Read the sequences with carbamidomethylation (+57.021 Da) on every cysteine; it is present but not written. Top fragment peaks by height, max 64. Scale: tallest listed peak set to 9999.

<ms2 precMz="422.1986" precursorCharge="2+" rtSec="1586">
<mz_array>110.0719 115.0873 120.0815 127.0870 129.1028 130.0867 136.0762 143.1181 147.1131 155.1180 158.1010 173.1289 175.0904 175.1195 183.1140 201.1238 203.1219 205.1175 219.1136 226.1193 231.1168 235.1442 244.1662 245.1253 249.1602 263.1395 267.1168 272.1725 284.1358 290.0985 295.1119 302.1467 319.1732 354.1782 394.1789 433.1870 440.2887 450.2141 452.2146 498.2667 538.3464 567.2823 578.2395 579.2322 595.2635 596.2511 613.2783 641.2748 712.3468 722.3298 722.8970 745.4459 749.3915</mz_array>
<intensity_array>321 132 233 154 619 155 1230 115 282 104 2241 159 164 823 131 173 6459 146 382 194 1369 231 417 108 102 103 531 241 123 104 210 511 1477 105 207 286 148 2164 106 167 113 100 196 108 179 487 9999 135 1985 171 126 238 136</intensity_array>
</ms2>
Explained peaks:
m/z 175.1195: y1
m/z 319.1732: y3
m/z 450.2141: y4
m/z 613.2783: y5
m/z 712.3468: y6
m/z 231.1168: b2
m/z 394.1789: b3
m/z 245.1253: y2-NH3
m/z 302.1467: y3-NH3
m/z 433.1870: y4-NH3
m/z 595.2635: y5-H2O
m/z 596.2511: y5-NH3
m/z 203.1219: a2
m/z 235.1442: int(VY-CO)
m/z 263.1395: int(VY)
m/z 267.1168: int(YM-CO)
m/z 295.1119: int(YM)
m/z 136.0762: Imm-Y
Potential peptides:
#1 MVYMGSR (confidence 0.99)
Modifications: none
Calculated monoisotopic mass: 842.3779 Da
Error: +5.6 ppm
Protein match: Plasminogen activator inhibitor 2 (SERPINB2, P05120)
Taxon: Homo sapiens
Order not shown by the fragments: G5-S6

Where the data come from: Sample organism: Homo sapiens. Fragmentation = HCD.